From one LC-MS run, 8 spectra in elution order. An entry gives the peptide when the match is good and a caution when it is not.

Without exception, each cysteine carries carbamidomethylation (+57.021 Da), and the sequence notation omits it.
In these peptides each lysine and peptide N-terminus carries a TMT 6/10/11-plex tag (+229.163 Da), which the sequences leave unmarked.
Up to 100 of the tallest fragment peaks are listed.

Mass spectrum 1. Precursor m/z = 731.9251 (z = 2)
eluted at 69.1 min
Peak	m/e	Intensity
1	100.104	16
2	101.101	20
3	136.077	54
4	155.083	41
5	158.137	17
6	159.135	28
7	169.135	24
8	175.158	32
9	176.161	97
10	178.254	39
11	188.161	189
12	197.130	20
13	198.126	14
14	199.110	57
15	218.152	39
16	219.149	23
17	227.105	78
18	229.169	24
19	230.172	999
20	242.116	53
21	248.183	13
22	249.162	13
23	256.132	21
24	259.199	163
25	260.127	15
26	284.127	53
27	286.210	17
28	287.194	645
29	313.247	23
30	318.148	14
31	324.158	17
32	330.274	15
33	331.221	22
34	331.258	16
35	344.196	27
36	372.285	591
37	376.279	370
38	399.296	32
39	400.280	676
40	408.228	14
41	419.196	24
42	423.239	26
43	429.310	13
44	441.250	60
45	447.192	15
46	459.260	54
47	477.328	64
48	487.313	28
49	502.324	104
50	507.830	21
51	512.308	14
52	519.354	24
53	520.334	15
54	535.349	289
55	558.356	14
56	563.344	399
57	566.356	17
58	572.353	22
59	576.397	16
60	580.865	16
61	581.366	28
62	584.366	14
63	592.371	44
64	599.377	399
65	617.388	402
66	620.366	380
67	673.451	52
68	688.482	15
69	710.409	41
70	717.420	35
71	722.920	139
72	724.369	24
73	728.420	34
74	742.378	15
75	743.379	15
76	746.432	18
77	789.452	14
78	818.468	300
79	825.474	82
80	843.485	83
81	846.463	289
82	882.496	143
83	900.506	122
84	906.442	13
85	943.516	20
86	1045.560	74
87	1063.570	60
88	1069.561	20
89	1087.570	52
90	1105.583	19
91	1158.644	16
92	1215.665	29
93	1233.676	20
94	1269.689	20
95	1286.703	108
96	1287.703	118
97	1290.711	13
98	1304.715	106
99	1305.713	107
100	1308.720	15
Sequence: no reliable match

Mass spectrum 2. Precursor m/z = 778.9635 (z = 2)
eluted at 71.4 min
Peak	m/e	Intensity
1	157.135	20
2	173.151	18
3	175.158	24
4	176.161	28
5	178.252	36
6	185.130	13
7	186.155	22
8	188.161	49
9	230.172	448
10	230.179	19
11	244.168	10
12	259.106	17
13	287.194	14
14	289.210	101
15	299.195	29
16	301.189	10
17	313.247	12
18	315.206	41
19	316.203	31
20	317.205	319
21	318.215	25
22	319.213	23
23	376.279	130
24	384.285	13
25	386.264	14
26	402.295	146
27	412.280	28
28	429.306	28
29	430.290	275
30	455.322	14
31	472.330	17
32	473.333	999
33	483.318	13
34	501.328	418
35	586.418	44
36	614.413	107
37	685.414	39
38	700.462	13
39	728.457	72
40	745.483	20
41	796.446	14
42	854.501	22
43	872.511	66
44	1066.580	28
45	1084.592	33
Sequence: none found

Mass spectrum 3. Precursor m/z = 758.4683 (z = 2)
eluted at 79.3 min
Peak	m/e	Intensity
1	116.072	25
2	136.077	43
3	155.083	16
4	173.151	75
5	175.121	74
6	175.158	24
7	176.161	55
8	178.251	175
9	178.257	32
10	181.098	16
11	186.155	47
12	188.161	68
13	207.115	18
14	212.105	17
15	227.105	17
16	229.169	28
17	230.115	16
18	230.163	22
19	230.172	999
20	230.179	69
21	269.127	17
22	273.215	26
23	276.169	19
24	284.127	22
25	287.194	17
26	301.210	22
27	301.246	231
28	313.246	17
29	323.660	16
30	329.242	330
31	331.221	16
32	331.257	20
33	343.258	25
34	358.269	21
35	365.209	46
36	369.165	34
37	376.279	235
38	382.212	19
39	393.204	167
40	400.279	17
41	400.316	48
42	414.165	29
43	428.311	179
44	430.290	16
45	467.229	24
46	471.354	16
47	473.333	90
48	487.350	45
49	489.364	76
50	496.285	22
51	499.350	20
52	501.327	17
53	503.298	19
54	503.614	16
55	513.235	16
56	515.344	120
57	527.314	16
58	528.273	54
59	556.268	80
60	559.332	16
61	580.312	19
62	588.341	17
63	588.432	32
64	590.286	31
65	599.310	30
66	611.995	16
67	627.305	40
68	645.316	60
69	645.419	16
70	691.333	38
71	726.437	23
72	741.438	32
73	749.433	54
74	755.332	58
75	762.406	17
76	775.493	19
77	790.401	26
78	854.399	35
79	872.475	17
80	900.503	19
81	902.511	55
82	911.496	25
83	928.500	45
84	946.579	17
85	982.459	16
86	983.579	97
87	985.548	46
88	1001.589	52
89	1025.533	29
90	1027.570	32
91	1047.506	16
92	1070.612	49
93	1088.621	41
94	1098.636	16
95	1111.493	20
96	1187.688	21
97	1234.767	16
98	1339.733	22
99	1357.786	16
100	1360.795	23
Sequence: not identified

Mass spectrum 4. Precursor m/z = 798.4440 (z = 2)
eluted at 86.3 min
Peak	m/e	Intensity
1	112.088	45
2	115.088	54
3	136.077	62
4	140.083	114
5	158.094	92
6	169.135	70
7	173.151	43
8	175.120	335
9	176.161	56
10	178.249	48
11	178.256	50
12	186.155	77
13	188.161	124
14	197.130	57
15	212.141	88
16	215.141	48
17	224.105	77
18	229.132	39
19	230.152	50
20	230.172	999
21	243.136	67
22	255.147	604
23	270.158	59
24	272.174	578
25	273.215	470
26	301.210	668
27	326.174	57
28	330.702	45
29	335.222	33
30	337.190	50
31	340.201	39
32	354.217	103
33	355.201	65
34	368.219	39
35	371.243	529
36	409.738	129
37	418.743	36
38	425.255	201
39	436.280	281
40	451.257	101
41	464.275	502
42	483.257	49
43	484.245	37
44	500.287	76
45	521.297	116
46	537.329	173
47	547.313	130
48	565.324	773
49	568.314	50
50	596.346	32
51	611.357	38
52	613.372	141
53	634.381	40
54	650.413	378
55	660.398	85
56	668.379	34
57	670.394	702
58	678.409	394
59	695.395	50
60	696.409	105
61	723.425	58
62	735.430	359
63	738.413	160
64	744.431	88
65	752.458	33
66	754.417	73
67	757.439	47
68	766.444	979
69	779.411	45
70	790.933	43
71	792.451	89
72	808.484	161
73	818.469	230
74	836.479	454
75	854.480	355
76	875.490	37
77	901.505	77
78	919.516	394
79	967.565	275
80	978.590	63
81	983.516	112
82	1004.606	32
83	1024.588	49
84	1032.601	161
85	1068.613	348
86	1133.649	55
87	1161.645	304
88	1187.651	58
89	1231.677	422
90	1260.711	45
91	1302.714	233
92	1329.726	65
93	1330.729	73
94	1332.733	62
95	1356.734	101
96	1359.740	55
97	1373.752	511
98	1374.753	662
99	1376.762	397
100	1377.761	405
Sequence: AYTIGTM(+15.99)IEVPR
Certainty: near certain, 99%
Marked peaks: Imm-R-NH3 112.088, Imm-Y 136.077, y1-NH3 158.094, y1 175.120, cleaved tag 230.172, y2-NH3 255.147, y2 272.174, a1 273.215, b1 301.210, internal-EVP 326.174, y3-NH3 354.217, y3 371.243, a2 436.280, b2 464.275, y4-NH3 483.257, y4 500.287, a3 537.329, b3-H2O 547.313, b3 565.324, y5-NH3 596.346, y5 613.372, a4 650.413, b4-H2O 660.398, b4 678.409, y6-CH4SO 696.409, b5 735.430, precursor-CH4SO 2+ 766.444, a6 808.484, b6-H2O 818.469, b6 836.479, y8-CH4SO 854.480, b7-CH4SO 919.516, y9-CH4SO 967.565, b7 983.516, b8-CH4SO 1032.601, y10-CH4SO 1068.613, b9-CH4SO 1161.645, y11-CH4SO 1231.677, b10-CH4SO 1260.711

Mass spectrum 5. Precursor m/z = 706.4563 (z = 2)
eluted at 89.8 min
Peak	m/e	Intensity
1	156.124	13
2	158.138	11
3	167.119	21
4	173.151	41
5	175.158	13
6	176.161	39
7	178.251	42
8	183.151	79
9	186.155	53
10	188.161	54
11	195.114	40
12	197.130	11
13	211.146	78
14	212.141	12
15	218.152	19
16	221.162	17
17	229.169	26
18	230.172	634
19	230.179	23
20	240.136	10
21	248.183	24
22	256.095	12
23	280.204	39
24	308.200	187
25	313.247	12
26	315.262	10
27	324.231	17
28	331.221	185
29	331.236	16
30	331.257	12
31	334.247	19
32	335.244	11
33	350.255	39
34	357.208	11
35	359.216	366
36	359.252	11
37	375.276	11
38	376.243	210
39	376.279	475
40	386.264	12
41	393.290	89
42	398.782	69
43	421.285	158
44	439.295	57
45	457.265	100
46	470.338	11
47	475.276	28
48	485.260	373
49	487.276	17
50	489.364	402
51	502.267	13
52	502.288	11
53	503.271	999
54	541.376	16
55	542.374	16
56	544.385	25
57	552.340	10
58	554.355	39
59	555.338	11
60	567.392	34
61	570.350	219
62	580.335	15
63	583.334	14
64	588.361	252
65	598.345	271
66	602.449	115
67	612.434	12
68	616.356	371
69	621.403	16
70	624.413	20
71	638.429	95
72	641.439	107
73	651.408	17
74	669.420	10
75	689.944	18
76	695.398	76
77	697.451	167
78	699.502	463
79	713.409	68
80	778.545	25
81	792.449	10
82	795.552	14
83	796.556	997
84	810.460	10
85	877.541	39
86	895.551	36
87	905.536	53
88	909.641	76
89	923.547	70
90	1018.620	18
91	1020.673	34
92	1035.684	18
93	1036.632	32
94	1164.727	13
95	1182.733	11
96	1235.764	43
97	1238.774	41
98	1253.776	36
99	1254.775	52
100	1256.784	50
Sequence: none found

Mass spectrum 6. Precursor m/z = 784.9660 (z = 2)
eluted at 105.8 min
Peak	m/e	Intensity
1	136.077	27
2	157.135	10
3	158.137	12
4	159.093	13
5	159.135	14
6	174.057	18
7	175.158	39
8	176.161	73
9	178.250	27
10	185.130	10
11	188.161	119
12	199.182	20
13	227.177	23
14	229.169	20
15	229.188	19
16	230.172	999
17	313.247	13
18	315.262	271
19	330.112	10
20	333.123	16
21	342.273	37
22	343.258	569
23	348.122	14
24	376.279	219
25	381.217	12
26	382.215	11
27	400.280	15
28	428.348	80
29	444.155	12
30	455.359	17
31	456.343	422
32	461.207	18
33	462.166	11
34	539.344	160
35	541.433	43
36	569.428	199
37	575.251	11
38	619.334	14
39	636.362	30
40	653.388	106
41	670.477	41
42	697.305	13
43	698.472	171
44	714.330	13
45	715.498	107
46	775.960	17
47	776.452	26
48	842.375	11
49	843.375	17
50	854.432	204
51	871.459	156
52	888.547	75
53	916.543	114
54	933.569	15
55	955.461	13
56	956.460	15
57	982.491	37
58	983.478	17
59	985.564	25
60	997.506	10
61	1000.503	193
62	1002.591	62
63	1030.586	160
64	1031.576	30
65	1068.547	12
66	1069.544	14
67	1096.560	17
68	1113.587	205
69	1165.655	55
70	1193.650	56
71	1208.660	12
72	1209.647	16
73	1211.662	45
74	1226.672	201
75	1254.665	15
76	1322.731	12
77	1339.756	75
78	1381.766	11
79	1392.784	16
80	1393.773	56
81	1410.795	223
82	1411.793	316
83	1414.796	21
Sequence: LLLEW(+31.99)NYK
Certainty: very likely, 90%
Marked peaks: Imm-Y 136.077, Imm-W 159.093, internal-LL-CO 199.182, internal-LL 227.177, cleaved tag 230.172, a1 315.262, internal-EW(+31.99)-H2O 330.112, internal-W(+31.99)N 333.123, b1 343.258, internal-EW(+31.99) 348.122, y1 376.279, a2 428.348, internal-EW(+31.99)N-H2O 444.155, b2 456.343, internal-LEW(+31.99) 461.207, internal-EW(+31.99)N 462.166, y2 539.344, a3 541.433, b3 569.428, internal-LEW(+31.99)N 575.251, y3-NH3 636.362, y3 653.388, a4 670.477, b4 698.472, precursor-H2O 2+ 775.960, precursor-NH3 2+ 776.452, y4-NH3 854.432, y4 871.459, a5 888.547, b5 916.543, y5-H2O 982.491, y5-NH3 983.478, y5 1000.503, a6 1002.591, b6 1030.586, y6-NH3 1096.560, y6 1113.587, a7 1165.655, b7 1193.650, y7-H2O 1208.660, y7-NH3 1209.647, y7 1226.672

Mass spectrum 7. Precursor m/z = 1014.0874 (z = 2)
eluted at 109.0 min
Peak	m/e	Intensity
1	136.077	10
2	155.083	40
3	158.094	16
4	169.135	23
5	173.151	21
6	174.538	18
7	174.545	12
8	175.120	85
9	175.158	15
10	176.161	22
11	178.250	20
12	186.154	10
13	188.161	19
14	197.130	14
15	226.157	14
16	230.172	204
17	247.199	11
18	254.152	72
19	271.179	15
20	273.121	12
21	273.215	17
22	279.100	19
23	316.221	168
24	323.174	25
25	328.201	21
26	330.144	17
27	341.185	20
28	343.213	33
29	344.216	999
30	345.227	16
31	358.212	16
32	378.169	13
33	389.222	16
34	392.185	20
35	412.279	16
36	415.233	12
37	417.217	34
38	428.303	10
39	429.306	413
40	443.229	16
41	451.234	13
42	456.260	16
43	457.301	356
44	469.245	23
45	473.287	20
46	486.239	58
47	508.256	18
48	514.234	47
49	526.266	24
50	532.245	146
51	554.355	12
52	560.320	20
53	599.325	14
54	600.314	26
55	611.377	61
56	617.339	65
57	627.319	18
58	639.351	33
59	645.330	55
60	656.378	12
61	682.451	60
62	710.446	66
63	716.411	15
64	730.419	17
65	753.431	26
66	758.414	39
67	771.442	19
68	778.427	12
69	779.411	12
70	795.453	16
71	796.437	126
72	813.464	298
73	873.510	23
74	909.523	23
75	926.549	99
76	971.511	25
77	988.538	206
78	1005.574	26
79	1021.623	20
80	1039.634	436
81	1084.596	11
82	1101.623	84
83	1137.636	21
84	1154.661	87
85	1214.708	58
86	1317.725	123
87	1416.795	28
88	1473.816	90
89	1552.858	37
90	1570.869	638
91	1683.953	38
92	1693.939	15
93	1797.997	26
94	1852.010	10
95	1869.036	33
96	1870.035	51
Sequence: NIPGVYDIIPVGSQGIR
Certainty: near certain, 99%
Marked peaks: Imm-Y 136.077, internal-PG 155.083, y1-NH3 158.094, internal-PV-CO 169.135, y1 175.120, internal-PV 197.130, cleaved tag 230.172, internal-PGV 254.152, y2-NH3 271.179, internal-GSQ 273.121, internal-YD 279.100, a1 316.221, y3-NH3 328.201, internal-GSQG 330.144, internal-PVGS 341.185, b1 344.216, y3 345.227, internal-VYD 378.169, internal-YDI 392.185, internal-PGVY 417.217, a2 429.306, y4-NH3 456.260, b2 457.301, internal-PVGSQ 469.245, y4 473.287, internal-PVGSQG 526.266, internal-PGVYD 532.245, b3 554.355, y5 560.320, y6-H2O 599.325, y6-NH3 600.314, b4 611.377, y6 617.339, internal-PGVYDI 645.330, a5 682.451, b5 710.446, y7 716.411, y8-H2O 795.453, y8-NH3 796.437, y8 813.464, b6 873.510, y9-NH3 909.523, y9 926.549, b7-NH3 971.511, b7 988.538, precursor-NH3 2+ 1005.574, y10-H2O 1021.623, y10 1039.634, b8-NH3 1084.596, b8 1101.623, y11-NH3 1137.636, y11 1154.661, b9 1214.708, y12 1317.725, y13 1416.795, y14 1473.816, y15-H2O 1552.858, y15 1570.869, y16 1683.953

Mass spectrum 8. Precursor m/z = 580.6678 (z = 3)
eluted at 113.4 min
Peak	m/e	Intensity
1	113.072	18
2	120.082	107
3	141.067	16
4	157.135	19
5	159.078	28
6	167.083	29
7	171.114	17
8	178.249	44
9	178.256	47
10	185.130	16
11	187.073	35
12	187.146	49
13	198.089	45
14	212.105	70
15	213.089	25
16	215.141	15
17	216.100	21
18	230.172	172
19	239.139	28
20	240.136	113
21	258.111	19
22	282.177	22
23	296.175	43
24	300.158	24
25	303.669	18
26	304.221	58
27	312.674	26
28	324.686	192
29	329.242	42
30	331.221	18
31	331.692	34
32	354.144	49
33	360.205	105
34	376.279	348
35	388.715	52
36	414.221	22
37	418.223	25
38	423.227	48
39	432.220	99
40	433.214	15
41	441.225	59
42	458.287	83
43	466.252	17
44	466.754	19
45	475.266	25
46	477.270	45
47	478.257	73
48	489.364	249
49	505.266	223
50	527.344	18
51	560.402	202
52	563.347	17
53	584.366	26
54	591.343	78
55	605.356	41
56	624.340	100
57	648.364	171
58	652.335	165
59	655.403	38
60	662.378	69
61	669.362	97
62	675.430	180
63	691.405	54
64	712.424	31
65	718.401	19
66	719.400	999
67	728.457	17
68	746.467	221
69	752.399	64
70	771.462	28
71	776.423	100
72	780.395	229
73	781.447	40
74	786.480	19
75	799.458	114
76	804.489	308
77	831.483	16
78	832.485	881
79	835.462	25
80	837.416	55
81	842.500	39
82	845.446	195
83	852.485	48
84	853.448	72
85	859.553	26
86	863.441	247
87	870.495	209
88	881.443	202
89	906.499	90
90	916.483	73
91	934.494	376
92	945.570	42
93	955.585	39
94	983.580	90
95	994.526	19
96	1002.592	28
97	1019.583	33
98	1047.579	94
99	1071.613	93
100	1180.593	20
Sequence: GW(+31.99)FQTIADALK
Certainty: very likely, 90%
Marked peaks: Imm-F 120.082, cleaved tag 230.172, internal-ADA 258.111, internal-IAD 300.158, y1 376.279, a2 477.270, y2 489.364, b2 505.266, y3 560.402, a3 624.340, b3 652.335, y4 675.430, y10-H2O 2+ 718.401, y5-H2O 728.457, y5 746.467, a4 752.399, b4 780.395, a5 853.448, y6 859.553, precursor 2+ 870.495, b5 881.443, b6 994.526, b8 1180.593

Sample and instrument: Derived from Desulfitobacterium hafniense DCB-2. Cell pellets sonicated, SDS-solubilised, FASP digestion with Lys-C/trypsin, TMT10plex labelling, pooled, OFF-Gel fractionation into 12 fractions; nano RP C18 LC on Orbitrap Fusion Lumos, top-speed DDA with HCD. Sample conditions: strain: DCB-2; material: cells; extract: OFF-Gel peptide fraction; fraction: 07. Digestion: trypsin. These are HCD spectra acquired on Orbitrap Fusion Lumos.